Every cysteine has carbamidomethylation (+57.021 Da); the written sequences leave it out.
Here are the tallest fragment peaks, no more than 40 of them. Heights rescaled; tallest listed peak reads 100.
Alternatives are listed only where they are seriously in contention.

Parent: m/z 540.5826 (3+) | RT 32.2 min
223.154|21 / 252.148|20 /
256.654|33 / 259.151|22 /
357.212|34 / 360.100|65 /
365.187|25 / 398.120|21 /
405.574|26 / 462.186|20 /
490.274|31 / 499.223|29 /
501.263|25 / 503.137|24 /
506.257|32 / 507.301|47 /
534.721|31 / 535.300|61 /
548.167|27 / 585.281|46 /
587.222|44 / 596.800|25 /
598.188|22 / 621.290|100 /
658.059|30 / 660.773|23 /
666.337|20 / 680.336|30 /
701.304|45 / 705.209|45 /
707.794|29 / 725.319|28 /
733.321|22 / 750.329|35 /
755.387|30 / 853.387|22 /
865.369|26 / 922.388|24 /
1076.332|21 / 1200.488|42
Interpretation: AVLHNYGDEDMEVK [0.99]
Matched intensity: 39%
Backbone bonds with an ion: 7 of 13
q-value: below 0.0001
Measured neutral mass: 1618.726 Da
Identified fragments: 506.257 y4; 621.290 y5; 750.329 y6; 865.369 y7; 922.388 y8; 725.319 y12^2; 535.300 b5; 755.387 b7; 357.212 y3-H2O; 733.321 y6-NH3; 534.721 y9-NH3^2; 259.151 b5-H2O^2; 853.387 b8-NH3; 507.301 a5

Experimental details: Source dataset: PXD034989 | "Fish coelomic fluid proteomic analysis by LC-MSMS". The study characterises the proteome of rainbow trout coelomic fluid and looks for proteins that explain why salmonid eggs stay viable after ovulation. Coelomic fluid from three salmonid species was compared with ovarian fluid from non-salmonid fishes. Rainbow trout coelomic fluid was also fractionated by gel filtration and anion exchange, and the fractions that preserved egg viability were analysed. The protease used was trypsin. Instrument: timsTOF Pro.